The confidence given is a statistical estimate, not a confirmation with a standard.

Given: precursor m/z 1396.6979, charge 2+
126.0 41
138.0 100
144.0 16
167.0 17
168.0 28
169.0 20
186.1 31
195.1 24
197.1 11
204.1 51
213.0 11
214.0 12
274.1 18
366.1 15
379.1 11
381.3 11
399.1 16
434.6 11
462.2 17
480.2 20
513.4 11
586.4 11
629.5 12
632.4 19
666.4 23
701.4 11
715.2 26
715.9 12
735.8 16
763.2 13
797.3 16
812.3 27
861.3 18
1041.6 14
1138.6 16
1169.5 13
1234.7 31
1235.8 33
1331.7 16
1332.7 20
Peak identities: none
Putative peptide: no peptide assigned
Neutral mass: 2791.381 Da

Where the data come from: Organism: Mus musculus. The measurements were made on Orbitrap Fusion Lumos. Fragment masses are of low resolution, good to about 0.5 m/z.